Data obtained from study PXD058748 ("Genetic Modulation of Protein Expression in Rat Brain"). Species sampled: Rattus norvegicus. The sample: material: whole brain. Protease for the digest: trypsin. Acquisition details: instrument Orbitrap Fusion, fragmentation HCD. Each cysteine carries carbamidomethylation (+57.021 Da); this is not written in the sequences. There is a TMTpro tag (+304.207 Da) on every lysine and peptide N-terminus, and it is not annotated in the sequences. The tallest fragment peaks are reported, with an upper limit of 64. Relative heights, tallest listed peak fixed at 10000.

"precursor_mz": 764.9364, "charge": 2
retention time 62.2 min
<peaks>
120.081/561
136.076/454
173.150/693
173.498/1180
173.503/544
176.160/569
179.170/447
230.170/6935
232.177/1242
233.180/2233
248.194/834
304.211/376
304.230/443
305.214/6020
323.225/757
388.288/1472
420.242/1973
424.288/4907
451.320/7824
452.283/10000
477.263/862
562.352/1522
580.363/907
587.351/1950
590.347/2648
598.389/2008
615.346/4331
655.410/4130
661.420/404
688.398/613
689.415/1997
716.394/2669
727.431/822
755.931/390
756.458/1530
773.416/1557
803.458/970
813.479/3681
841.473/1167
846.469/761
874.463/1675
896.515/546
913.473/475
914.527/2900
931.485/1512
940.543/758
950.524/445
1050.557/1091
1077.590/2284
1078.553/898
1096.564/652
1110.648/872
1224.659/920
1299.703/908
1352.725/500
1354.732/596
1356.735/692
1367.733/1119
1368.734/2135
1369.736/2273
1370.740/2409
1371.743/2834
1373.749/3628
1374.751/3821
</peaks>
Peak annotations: y1 +K 451.320 | y2 +F 598.389 | y3 +G 655.410 | y4 +T 756.458 | y5 +G 813.479 | y6 +T 914.527 | y7 +Y 1077.590 | b1 +F 452.283 | b2 +Y 615.346 | b3 +T 716.394 | b4 +G 773.416 | b5 +T 874.463 | b6 +G 931.485 | b7 +F 1078.553 | y6-H2O 896.515 | b6-H2O 913.473 | a1 424.288 | a2 587.351 | a3 688.398 | a5 846.469 | a7 1050.557 | precursor-H2O^2 755.931 | F immonium 120.081 | Y immonium 136.076 | tag ion 305.214
First choice: FYTGTGFK
Est. probability: 99%
PTMs: only the fixed ones
Chemical formula: C61[13C]14H111N11[15N]4O18
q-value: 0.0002
Protein match: V-type proton ATPase 116 kDa subunit a 1 (Atp6v0a1, P25286)
Position in protein: 815-822
Measured neutral mass: 1527.858 Da
Order not fixed by the main ion series: none